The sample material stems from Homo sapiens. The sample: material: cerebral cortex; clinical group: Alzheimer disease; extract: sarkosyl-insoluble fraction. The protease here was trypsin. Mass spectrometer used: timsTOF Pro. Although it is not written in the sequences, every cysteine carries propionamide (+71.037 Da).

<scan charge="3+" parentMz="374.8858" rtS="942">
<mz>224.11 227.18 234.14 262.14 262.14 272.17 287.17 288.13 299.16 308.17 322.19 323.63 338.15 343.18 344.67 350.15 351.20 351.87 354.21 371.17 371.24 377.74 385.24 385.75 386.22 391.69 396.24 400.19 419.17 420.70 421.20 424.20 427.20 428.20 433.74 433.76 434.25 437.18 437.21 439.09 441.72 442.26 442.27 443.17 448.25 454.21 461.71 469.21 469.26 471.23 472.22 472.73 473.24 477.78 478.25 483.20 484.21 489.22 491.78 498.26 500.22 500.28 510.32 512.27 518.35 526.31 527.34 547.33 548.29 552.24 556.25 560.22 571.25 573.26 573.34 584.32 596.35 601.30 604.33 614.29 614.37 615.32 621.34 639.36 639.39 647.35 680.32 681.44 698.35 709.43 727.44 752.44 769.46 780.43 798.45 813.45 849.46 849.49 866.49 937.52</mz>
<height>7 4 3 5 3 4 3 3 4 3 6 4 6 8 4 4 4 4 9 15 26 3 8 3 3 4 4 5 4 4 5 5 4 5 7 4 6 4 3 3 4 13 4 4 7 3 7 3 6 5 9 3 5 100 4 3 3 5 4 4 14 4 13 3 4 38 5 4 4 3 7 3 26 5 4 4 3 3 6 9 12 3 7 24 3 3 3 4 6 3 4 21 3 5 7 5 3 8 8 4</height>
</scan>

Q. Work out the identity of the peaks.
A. 371.24 -> y3 +PVR, 527.34 -> y4 +R, 769.46 -> y6 +LE, 385.24 -> y6^2, 442.26 -> y7^2 +N, 477.78 -> y8^2 +A, 526.31 -> y9^2 +P, 351.20 -> y9^3, 849.46 -> b8, 354.21 -> y3-17, 510.32 -> y4-17, 639.36 -> y5-17, 752.44 -> y6-17, 866.49 -> y7-17, 433.74 -> y7-17^2, 937.52 -> y8-17, 469.26 -> y8-17^2

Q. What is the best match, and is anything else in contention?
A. APANLERPVR
Probability: 99%